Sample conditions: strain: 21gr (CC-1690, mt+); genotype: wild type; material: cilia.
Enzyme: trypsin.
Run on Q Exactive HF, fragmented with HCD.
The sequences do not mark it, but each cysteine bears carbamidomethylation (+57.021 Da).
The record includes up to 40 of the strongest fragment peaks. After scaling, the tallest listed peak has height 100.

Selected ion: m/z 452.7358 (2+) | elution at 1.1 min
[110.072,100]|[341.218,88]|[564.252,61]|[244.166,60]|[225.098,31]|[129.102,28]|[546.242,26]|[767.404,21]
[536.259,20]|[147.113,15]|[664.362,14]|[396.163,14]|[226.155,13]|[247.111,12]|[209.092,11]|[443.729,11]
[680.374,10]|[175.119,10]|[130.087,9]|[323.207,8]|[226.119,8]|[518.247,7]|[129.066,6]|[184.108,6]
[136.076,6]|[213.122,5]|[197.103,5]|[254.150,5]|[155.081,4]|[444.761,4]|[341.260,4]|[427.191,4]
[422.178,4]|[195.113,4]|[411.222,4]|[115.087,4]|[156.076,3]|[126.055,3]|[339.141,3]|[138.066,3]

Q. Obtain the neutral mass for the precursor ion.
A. Neutral mass: 903.457 Da; formula: (m/z − 1.00728) × 2.

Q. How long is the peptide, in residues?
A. Residues: 10.

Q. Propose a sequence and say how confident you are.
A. HSGGGPAPPK, secure

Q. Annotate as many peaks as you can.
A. immonium H 110.07; y3 341.22; b7 564.25; y2 244.17; b2 225.10; y1-H2O 129.10; b7-H2O 546.24; y9 767.40; a7 536.26; y1 147.11; b5 396.16; y2-H2O 226.16; b6++ 247.11; prec-H2O++ 443.73; y8 680.37; y1-NH3 130.09; y3-H2O 323.21; GPA internal 226.12; a2 197.10; GP internal 155.08; PP internal 195.11; b4 339.14

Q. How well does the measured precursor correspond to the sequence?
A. Computed m/z 452.7354, giving +0.9 ppm error.

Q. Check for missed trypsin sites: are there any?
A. None present.

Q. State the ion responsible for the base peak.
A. Ion: immonium H. m/z: 110.072. Corresponds to the immonium ion of histidine.